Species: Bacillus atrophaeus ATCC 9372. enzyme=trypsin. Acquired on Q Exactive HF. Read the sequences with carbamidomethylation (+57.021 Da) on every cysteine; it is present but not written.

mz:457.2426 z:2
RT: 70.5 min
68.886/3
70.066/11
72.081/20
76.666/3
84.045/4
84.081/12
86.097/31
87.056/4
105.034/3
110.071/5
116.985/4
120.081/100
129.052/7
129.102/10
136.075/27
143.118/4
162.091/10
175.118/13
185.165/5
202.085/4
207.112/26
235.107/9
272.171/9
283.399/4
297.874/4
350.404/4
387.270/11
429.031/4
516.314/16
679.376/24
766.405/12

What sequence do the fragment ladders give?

Precursor record: m/z 457.2426 | charge 2+ | neutral mass 912.471 Da.

Beginning at water plus a proton (19.018), read the y ions from the C-terminus:
y1 175.118: +156.100 = R
y3 387.270: +212.152 = possibly L/I + V
y4 516.314: +129.044 = E
y5 679.376: +163.062 = Y
y6 766.405: +87.029 = S
Interval from the last y ion to the full peptide (MH+): 147.07 = F

These steps get as far as FSYE(212.152 Da)R, leaving the gaps open.

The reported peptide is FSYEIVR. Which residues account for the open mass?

IV accounts for the 212.152 gap (calc. 212.152).
Total: 912.471 Da calculated, 912.471 Da from the precursor.

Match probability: 99%
Ion assignments:
m/z 175.118: y(1)
m/z 387.270: y(3)
m/z 516.314: y(4)
m/z 679.376: y(5)
m/z 766.405: y(6)
m/z 235.107: b(2)
m/z 207.112: a(2)
m/z 72.081: V immonium
m/z 84.045: E-H2O immonium
m/z 86.097: L/I immonium
m/z 120.081: F immonium
m/z 136.075: Y immonium